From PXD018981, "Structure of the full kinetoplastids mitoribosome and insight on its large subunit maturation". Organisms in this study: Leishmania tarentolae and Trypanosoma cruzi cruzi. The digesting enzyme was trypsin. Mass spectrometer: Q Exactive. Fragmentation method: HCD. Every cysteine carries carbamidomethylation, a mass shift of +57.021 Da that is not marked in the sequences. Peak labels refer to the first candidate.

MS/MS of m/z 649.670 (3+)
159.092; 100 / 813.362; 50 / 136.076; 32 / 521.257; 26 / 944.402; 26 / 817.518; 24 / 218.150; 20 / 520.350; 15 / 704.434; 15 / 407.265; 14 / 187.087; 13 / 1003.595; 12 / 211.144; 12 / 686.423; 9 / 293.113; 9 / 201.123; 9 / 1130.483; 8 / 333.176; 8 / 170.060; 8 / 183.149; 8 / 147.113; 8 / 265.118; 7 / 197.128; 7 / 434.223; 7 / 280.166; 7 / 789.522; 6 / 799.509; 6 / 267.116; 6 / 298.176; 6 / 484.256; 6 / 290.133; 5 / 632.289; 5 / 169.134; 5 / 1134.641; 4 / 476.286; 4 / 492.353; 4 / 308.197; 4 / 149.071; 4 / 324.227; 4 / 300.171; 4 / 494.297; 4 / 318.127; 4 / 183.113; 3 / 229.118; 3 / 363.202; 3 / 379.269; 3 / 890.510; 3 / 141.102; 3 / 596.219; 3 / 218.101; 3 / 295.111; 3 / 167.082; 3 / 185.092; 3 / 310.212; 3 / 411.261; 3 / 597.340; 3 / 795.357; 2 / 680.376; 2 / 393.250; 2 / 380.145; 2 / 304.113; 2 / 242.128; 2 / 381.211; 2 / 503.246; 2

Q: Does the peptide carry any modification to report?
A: No, nothing to report.

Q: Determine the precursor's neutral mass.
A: That works out to 1945.988 Da: (m/z − 1.00728) × 3.

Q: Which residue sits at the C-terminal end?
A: K = lysine.

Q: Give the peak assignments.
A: 147.11 y1 +K, 218.15 y2 +A, 333.18 y3 +D, 434.22 y4 +T, 521.26 y5 +S, 813.36 y7 +YE, 944.40 y8 +M, 1130.48 y9 +W, 211.14 b2 +IP, 324.23 b3 +L, 520.35 b5 +PV, 704.43 b7 +PS, 817.52 b8 +I, 1003.60 b9 +W, 1134.64 b10 +M, 201.12 y2-NH3, 503.25 y5-H2O, 632.29 y6-H2O, 795.36 y7-H2O, 686.42 b7-H2O, 799.51 b8-H2O, 183.15 a2, 492.35 a5, 789.52 a8, 167.08 internal PS-H2O, 169.13 internal PV-CO, 185.09 internal PS, 197.13 internal PV, 265.12 internal YE-CO, 267.12 internal MY-CO, 280.17 internal PSI-H2O, 290.13 internal WM-CO, 293.11 internal YE, 295.11 internal MY, 298.18 internal PSI, 300.17 internal IW, 304.11 internal STD, 308.20 internal PLP, 310.21 internal LPV, 318.13 internal WM, 380.15 internal YES, 381.21 internal PVPS, 407.27 internal PLPV, 484.26 internal PSIW, 494.30 internal PVPSI, 680.38 internal PVPSIW, 136.08 immonium Y, 159.09 immonium W

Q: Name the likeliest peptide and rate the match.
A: IPLPVPSIWMYESTDAK
How sure: 0.99
Other candidates: nothing close

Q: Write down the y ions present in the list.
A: y1, y2, y3, y4, y5, y7, y8 and y9.

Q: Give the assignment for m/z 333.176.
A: The signal at m/z 333.176 is annotated y3: the last 3 residues (DAK), charge 1+.

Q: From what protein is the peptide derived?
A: Uncharacterized protein (LtaPh_2209500, A0A640KGX4, Leishmania tarentolae), residues 250 to 266.